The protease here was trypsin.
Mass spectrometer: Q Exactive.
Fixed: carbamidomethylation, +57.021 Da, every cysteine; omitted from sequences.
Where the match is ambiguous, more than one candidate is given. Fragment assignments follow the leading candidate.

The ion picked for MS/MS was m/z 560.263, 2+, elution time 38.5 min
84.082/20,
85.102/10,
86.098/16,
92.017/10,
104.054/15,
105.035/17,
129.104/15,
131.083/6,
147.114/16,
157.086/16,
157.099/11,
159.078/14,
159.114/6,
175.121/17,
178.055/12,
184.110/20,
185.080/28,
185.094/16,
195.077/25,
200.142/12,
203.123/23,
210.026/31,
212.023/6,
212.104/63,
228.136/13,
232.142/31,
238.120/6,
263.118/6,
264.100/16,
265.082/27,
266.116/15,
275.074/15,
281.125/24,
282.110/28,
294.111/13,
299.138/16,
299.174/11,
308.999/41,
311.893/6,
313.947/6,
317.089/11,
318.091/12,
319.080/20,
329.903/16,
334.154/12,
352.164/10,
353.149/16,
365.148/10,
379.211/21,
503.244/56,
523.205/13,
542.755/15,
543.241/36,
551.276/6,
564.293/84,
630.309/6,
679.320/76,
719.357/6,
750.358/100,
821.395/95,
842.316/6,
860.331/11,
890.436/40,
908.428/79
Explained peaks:
750.358 y7
821.395 y8
564.293 y5
908.428 y9
679.320 y6
212.104 b2
503.244 y10 2+
232.142 y2
282.110 b3-NH3
195.077 b2-NH3
281.125 b3-H2O
379.211 y3
184.110 a2
175.121 y1
299.138 b3
353.149 b4-NH3
185.094 int PS
159.078 int SA
157.099 int PS-CO
352.164 b4-H2O
131.083 int SA-CO
Candidate peptides:
* NPSAADGQFGR (high, 99%)
Calculated monoisotopic mass: 1118.5105 Da | Matched intensity: 55% | Bonds covered: 9 of 10 | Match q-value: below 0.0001 | Residues the ladder does not order: G7-Q8